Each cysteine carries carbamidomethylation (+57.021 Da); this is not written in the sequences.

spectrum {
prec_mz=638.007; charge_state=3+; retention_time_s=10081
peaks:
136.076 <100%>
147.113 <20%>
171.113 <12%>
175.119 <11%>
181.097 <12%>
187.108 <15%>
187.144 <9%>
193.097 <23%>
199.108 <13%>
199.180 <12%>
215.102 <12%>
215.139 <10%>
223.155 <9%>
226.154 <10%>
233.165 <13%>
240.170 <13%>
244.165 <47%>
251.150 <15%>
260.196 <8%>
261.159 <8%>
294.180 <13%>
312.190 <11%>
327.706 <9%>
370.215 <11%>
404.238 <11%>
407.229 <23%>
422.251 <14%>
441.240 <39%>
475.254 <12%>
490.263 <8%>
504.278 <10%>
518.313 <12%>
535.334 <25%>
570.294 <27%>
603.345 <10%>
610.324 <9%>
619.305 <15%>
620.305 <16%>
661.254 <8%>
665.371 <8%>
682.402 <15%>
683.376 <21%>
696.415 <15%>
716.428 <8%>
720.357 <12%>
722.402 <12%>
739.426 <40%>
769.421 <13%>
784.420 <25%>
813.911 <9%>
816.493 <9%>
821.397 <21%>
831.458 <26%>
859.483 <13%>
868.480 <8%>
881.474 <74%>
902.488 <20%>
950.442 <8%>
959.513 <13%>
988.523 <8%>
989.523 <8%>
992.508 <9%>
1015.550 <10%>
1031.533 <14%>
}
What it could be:
* [+43.0058]-HLKLFGYEPTIYYPK - 95%
Modifications: carbamylation on the N-terminus
Formula: C94H134N20O23
Bonds covered: 12 of 14
Protein match: NAD(P)H-hydrate epimerase (NAXE, Q8NCW5)
Organism: Homo sapiens
Neutral mass: 1910.999 Da
Order not fixed by the main ion series: H1-K3
What each peak is: 136.076 = Y immonium, 147.113 = y1+, 171.113 = int. PT-CO, 181.097 = int. PT-H2O, 187.144 = int. TI-CO, 199.108 = int. PT, 215.139 = int. TI, 226.154 = y2-H2O+, 233.165 = int. LF-CO, 244.165 = y2+, 261.159 = int. LF, 294.180 = int. PTI-H2O, 312.190 = int. PTI, 370.215 = b6++, 404.238 = b3-H2O+, 407.229 = y3+, 422.251 = b3+, 441.240 = y7++, 475.254 = int. PTIY, 518.313 = b4-NH3+, 535.334 = b4+, 570.294 = y4+, 665.371 = b5-NH3+, 682.402 = b5+, 683.376 = y5+, 722.402 = b6-NH3+, 739.426 = b6+, 784.420 = y6+, 881.474 = y7+, 902.488 = b7+, 992.508 = y8-H2O+, 1031.533 = b8+

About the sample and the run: This sample is of Homo sapiens origin. Conditions of this sample: strain: LoVo. The sample was digested using trypsin. Fragmentation used: HCD.